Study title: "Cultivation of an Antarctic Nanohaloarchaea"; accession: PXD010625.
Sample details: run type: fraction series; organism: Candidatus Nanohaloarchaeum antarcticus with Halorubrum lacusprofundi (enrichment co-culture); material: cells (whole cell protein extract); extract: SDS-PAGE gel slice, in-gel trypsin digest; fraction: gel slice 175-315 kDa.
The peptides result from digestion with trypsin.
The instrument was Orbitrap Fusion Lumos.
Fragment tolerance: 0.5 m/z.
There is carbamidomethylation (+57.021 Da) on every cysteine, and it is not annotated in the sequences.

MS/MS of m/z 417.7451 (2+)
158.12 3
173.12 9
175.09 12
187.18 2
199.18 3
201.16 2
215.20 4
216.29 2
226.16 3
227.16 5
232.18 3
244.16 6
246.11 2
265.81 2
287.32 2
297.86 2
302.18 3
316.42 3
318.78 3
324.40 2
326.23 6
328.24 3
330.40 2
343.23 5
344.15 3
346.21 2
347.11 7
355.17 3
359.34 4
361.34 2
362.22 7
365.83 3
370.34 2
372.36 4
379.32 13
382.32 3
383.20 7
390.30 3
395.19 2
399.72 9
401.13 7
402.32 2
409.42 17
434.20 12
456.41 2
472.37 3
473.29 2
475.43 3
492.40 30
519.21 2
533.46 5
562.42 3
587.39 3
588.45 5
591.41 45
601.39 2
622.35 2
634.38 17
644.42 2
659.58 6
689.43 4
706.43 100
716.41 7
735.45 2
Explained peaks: [(175.09, "y1 +R"), (232.18, "y2 +G"), (379.32, "y3 +F"), (492.40, "y4 +L"), (591.41, "y5 +V"), (706.43, "y6 +D"), (244.16, "b2 +KD"), (343.23, "b3 +V"), (456.41, "b4 +L"), (158.12, "y1-NH3"), (362.22, "y3-NH3"), (689.43, "y6-NH3"), (226.16, "b2-H2O"), (227.16, "b2-NH3"), (326.23, "b3-NH3")]
Matches:
1. KDVLFGR - 99%
Mass error: -0.3 ppm
Intensity explained: 55%
Bond coverage: 6 of 6